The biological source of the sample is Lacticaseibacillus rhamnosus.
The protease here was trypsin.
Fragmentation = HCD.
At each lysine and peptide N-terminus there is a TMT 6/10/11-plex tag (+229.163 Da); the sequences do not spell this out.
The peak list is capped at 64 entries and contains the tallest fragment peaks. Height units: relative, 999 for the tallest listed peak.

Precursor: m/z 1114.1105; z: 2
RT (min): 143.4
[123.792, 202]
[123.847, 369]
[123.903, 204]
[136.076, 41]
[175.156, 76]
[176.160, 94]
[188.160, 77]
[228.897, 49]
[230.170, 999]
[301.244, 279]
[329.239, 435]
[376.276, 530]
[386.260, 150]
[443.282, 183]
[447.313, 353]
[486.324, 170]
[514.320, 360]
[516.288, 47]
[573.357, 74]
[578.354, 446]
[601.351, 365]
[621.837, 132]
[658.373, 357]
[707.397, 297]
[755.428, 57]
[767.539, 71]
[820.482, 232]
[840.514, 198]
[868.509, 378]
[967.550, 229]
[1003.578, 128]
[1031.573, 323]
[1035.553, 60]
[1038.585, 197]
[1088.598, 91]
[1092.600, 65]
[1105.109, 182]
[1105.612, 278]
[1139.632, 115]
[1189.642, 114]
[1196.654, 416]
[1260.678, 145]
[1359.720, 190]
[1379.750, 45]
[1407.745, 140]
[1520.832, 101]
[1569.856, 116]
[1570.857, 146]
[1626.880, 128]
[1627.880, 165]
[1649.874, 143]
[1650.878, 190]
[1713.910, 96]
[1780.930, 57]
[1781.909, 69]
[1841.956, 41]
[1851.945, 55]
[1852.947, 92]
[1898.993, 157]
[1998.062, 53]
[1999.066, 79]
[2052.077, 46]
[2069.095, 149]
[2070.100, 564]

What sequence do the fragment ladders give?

The neutral mass is 2226.206 Da for the 2+ precursor at m/z 1114.1105.

Series: y; read from: C-terminus; start: water plus a proton (19.018):
y1 376.276: +357.258 = K(+229.16)
y2 447.313: +71.037 = A
y3 578.354: +131.041 = M
y4 707.397: +129.043 = E
y5 820.482: +113.085 = L/I
y6 967.550: +147.068 = F
y7 1038.585: +71.035 = A
y8 1139.632: +101.047 = T
y9 1196.654: +57.022 = G
y10 1359.720: +163.066 = Y
y12 1569.856: +210.136 = a gap (could be L/I + P, in either order)
y13 1626.880: +57.024 = G
y14 1713.910: +87.030 = S
y? 1841.956: +128.046 = a gap (could be Q, or A + G, in either order)
y? 1898.993: +57.037 = G
Spacing between the final y ion and MH+: 328.22 = V with the terminal +229.16

b series, read from the N-terminus, starting from a proton (1.007):
b1 329.239: +328.232 = V with the terminal +229.16
b2 386.260: +57.021 = G
b3 443.282: +57.022 = G
b4 514.320: +71.038 = A
b5 601.351: +87.031 = S
b6 658.373: +57.022 = G
b7 755.428: +97.055 = P
b8 868.509: +113.081 = L/I
b9 1031.573: +163.064 = Y
b10 1088.598: +57.025 = G
b11 1189.642: +101.044 = T
b12 1260.678: +71.036 = A
b13 1407.745: +147.067 = F
b14 1520.832: +113.087 = L/I
b15 1649.874: +129.042 = E
b16 1780.930: +131.056 = M
Whole peptide (MH+, less water) minus the last b ion: 428.27 = a gap that this step does not resolve

Record: peptide VGGASGPLYGTAFLEMAK, matched; mass 2226.212 Da, calculated. Telling L from I takes more than these masses.

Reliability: 0.99
Explained peaks: 136.076 is imm Y; 230.170 is tag ion; 301.244 is a1+; 329.239 is b1+; 376.276 is y1+; 386.260 is b2+; 443.282 is b3+; 447.313 is y2+; 486.324 is a4+; 514.320 is b4+; 573.357 is a5+; 578.354 is y3+; 601.351 is b5+; 658.373 is b6+; 707.397 is y4+; 755.428 is b7+; 820.482 is y5+; 840.514 is a8+; 868.509 is b8+; 967.550 is y6+; 1003.578 is a9+; 1031.573 is b9+; 1038.585 is y7+; 1088.598 is b10+; 1105.109 is prec-H2O++; 1105.612 is prec-H2O++ iso1; 1139.632 is y8+; 1189.642 is b11+; 1196.654 is y9+; 1260.678 is b12+; 1359.720 is y10+; 1379.750 is a13+; 1407.745 is b13+; 1520.832 is b14+; 1569.856 is y12+; 1570.857 is y12+ iso1; 1626.880 is y13+; 1627.880 is y13+ iso1; 1649.874 is b15+; 1650.878 is b15+ iso1; 1713.910 is y14+; 1780.930 is b16+; 1841.956 is y16+; 1851.945 is b17+; 1852.947 is b17+ iso1; 1898.993 is y17+